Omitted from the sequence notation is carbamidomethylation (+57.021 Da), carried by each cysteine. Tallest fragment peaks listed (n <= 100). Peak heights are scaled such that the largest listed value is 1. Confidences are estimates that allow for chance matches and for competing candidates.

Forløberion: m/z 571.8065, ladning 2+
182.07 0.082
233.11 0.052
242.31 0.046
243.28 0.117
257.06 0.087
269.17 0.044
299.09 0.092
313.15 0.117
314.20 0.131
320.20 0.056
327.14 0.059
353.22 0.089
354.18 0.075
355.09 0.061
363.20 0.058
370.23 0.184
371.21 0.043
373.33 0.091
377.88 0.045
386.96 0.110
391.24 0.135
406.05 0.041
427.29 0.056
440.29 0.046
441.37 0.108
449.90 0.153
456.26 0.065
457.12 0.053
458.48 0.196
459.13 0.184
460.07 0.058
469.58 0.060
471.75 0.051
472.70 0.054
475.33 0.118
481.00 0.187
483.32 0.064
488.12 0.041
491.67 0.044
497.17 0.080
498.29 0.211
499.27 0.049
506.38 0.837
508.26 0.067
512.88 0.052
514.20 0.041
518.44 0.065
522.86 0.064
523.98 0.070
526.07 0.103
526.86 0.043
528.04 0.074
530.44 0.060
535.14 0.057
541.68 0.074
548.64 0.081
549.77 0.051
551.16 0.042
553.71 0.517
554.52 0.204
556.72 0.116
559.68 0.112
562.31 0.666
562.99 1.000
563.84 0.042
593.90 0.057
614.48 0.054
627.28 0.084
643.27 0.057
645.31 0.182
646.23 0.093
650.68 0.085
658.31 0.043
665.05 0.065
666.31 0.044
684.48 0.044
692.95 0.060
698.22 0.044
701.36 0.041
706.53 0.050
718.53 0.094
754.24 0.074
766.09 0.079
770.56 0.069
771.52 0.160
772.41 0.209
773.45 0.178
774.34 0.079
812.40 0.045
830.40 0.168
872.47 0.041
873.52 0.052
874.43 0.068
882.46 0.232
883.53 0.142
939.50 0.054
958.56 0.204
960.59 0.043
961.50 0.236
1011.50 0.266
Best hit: ALNAKPDTAEL (secure, 99%)
Modified residues: none | Formula: C49H83N13O18 | Mass error: +0.5 ppm | Matched intensity: 35% | Backbone bonds with an ion: 6 of 10 | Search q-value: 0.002 | Neutral mass: 1141.598 Da | Termini: one end was not made by the enzyme
Fragment ions:
ion	m/z
y_6	645.31
y_7	773.45
y_9	958.56
b_3	299.09
b_4	370.23
b_5	498.29
b_9	882.46
b_10	1011.50
b_10(2+)	506.38
y_3-H2O	314.20
y_6-H2O	627.28
b_4-NH3	353.22
parent-H2O(2+)	562.99
b_4 13C	371.21
b_5 13C	499.27
y_6 13C	646.23
y_7 13C	774.34
b_9 13C	883.53

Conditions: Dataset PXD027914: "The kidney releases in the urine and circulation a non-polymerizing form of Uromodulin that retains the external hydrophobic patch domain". Sample: Homo sapiens. Experimental condition: method: Orbitrap Fusion Lumos, chymotrypsin digest, CID. The protease here was chymotrypsin. How were the ions fragmented? By CID. Expect fragment mass errors of up to 0.5 m/z.